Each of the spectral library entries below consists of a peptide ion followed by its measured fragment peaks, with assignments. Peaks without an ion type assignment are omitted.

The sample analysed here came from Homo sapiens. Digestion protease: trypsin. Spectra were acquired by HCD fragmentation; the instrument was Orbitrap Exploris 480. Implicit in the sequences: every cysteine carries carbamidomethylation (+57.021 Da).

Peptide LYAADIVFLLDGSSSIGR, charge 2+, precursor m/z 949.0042
120.081 8 imm(F)
136.076 18 imm(Y)
232.141 14 y2
249.162 27 a2
277.154 28 b2
348.194 22 b3
421.174 18 int YAAD
516.246 12 b5-18
519.297 8 y5
534.256 31 b5
619.349 12 a6
647.339 17 b6
663.342 64 y7
746.414 12 b7
760.350 6 y8-18
778.370 47 y8
891.457 53 y9
893.482 9 b8
1004.532 52 y10
1151.609 100 y11
1250.684 82 y12
1363.774 16 y13
1478.784 25 y14
1549.829 15 y15
1620.864 12 y16
Certainty: 0.99

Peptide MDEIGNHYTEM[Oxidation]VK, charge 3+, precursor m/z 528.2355
110.071 57 imm(H)
129.102 56 y1-18
130.087 32 y1-17
136.076 35 imm(Y)
147.113 100 y1
217.082 26 int DE-28
219.081 49 a2
245.077 58 int DE
246.182 25 y2
247.075 63 b2
376.118 26 b3
547.750 76 y9^2
572.299 32 y10-64^2
604.299 41 y10^2
623.310 36 y5
668.814 23 y11^2
694.334 50 y12-64^2
717.819 21 y12-17^2
722.369 28 y6-64
726.331 93 y12^2
786.370 52 y6
1094.499 30 y9
Certainty: 0.99

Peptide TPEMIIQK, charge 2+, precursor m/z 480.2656
129.102 50 y1-18
130.087 24 y1-17
147.113 45 y1
171.113 39 a2
199.108 25 b2
227.103 22 int PE
257.162 9 y2-18
258.145 22 y2-17
275.173 22 y2
328.153 15 b3
358.144 16 int PEM
374.177 7 int EMI
388.257 18 y3
429.741 100 y7^2
459.195 12 b4
501.340 16 y4
572.276 12 b5
632.382 31 y5
685.363 8 b6
743.409 7 y6-18
761.422 44 y6
858.483 27 y7
Certainty: 0.90

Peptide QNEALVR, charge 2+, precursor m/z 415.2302
158.093 12 y1-17
175.119 80 y1
226.082 23 b2-17
274.188 62 y2
355.125 19 b3-17
387.273 70 y3
406.227 100 prec-18^2
426.164 12 b4-17
458.307 39 y4
569.347 14 y5-18
587.353 52 y5
701.396 25 y6
Certainty: 0.99